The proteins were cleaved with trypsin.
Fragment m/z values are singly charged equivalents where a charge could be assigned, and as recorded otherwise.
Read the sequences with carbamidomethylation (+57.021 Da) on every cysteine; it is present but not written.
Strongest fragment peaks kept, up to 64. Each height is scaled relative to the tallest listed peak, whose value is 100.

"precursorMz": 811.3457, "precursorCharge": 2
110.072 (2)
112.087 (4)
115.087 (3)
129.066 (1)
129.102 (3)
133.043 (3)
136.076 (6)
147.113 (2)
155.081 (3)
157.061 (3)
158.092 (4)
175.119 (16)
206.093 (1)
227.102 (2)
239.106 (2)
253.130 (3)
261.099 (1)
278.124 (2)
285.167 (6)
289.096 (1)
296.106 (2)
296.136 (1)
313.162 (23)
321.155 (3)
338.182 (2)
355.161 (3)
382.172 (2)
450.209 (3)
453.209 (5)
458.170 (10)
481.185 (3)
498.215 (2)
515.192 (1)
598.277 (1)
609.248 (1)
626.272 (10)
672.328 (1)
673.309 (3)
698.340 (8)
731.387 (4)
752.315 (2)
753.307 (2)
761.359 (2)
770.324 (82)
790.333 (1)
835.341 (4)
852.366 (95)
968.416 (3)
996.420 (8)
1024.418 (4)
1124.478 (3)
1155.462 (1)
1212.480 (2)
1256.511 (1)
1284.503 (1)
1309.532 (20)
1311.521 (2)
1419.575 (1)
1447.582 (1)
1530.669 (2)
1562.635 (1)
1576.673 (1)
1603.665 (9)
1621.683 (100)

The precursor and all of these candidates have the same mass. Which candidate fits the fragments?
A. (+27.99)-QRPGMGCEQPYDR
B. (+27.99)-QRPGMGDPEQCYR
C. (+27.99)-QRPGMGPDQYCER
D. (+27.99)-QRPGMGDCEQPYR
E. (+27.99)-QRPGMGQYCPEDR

B
Matching the b and y ions to the spectrum gives 10 for A, 17 for B, 10 for C, 13 for D and 9 for E.

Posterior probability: 85%
Explained peaks: immonium R-NH3 112.09; a1+ 129.07; immonium C(cam) 133.04; immonium Y 136.08; int. PG 155.08; b1+ 157.06; y1-NH3+ 158.09; y1+ 175.12; int. PE 227.10; int. QC-CO 261.10; a2+ 285.17; int. QC 289.10; b2-NH3+ 296.14; b2+ 313.16; y2-NH3+ 321.16; y2+ 338.18; int. PEQ 355.16; b4-NH3+ 450.21; int. PGMGD 458.17; y3-NH3+ 481.19; y3+ 498.22; int. PEQC 515.19; b5+ 598.28; y4-NH3+ 609.25; y4+ 626.27; b7-H2O+ 752.32; b7+ 770.32; y6-NH3+ 835.34; y6+ 852.37; b9+ 996.42; y8+ 1024.42; b10+ 1124.48; y9+ 1155.46; y10+ 1212.48; a11+ 1256.51; b11+ 1284.50; y11+ 1309.53; a12+ 1419.58; b12+ 1447.58; precursor+ 1621.68